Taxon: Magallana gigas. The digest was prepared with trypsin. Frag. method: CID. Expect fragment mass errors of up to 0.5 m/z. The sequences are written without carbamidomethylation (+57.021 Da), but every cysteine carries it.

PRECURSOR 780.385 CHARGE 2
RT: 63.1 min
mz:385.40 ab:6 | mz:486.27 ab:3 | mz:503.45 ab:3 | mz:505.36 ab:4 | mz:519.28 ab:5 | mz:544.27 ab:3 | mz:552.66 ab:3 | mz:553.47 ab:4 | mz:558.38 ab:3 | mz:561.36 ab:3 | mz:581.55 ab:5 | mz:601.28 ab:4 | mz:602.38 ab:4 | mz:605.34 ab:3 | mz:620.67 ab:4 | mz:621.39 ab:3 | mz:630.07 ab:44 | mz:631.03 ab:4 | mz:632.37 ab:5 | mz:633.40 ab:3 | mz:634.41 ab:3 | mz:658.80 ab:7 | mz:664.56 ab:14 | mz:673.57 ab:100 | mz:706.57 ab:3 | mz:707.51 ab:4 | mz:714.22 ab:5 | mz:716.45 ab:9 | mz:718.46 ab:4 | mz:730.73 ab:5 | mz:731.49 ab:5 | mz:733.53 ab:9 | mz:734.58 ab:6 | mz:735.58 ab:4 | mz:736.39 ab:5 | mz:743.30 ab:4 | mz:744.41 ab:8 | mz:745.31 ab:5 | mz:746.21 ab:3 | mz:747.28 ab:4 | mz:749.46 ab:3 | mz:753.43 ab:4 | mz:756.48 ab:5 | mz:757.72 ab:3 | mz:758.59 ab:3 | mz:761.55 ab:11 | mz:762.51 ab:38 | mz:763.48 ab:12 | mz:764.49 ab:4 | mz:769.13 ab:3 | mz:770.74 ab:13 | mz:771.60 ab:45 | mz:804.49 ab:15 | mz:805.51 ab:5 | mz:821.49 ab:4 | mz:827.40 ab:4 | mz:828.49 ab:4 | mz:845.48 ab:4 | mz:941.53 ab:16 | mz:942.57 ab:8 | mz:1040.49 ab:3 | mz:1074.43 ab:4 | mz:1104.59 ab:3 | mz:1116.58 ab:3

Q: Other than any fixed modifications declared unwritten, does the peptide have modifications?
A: No.

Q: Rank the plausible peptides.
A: VDSPGYHATLNMVR
How sure: 0.99
Alternative assignments: none in contention

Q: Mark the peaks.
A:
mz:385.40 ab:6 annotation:n/a | mz:486.27 ab:3 annotation:n/a | mz:503.45 ab:3 annotation:n/a | mz:505.36 ab:4 annotation:n/a | mz:519.28 ab:5 annotation:y4+ | mz:544.27 ab:3 annotation:n/a | mz:552.66 ab:3 annotation:n/a | mz:553.47 ab:4 annotation:n/a | mz:558.38 ab:3 annotation:n/a | mz:561.36 ab:3 annotation:n/a | mz:581.55 ab:5 annotation:n/a | mz:601.28 ab:4 annotation:b6-H2O+ | mz:602.38 ab:4 annotation:n/a | mz:605.34 ab:3 annotation:n/a | mz:620.67 ab:4 annotation:n/a | mz:621.39 ab:3 annotation:n/a | mz:630.07 ab:44 annotation:y11++ | mz:631.03 ab:4 annotation:n/a | mz:632.37 ab:5 annotation:y5+ | mz:633.40 ab:3 annotation:n/a | mz:634.41 ab:3 annotation:n/a | mz:658.80 ab:7 annotation:n/a | mz:664.56 ab:14 annotation:y12-H2O++ | mz:673.57 ab:100 annotation:y12++ | mz:706.57 ab:3 annotation:n/a | mz:707.51 ab:4 annotation:n/a | mz:714.22 ab:5 annotation:n/a | mz:716.45 ab:9 annotation:y6-NH3+ | mz:718.46 ab:4 annotation:n/a | mz:730.73 ab:5 annotation:n/a | mz:731.49 ab:5 annotation:n/a | mz:733.53 ab:9 annotation:y6+ | mz:734.58 ab:6 annotation:n/a | mz:735.58 ab:4 annotation:n/a | mz:736.39 ab:5 annotation:n/a | mz:743.30 ab:4 annotation:n/a | mz:744.41 ab:8 annotation:n/a | mz:745.31 ab:5 annotation:n/a | mz:746.21 ab:3 annotation:n/a | mz:747.28 ab:4 annotation:n/a | mz:749.46 ab:3 annotation:n/a | mz:753.43 ab:4 annotation:n/a | mz:756.48 ab:5 annotation:b7+ | mz:757.72 ab:3 annotation:n/a | mz:758.59 ab:3 annotation:n/a | mz:761.55 ab:11 annotation:n/a | mz:762.51 ab:38 annotation:n/a | mz:763.48 ab:12 annotation:n/a | mz:764.49 ab:4 annotation:n/a | mz:769.13 ab:3 annotation:n/a | mz:770.74 ab:13 annotation:n/a | mz:771.60 ab:45 annotation:parent-H2O++ | mz:804.49 ab:15 annotation:y7+ | mz:805.51 ab:5 annotation:y7+ 13C | mz:821.49 ab:4 annotation:n/a | mz:827.40 ab:4 annotation:b8+ | mz:828.49 ab:4 annotation:n/a | mz:845.48 ab:4 annotation:n/a | mz:941.53 ab:16 annotation:y8+ | mz:942.57 ab:8 annotation:y8+ 13C | mz:1040.49 ab:3 annotation:n/a | mz:1074.43 ab:4 annotation:n/a | mz:1104.59 ab:3 annotation:y9+ | mz:1116.58 ab:3 annotation:n/a

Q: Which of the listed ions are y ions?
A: y4, y5, y6, y7, y8, y9, y11 and y12.

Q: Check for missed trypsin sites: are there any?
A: None present.

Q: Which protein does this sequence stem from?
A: Calponin-homology (CH) domain-containing protein (A0A8W8IQJ7), residues 242 to 255 (shared; other genes: 2).

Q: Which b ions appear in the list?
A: b7 and b8.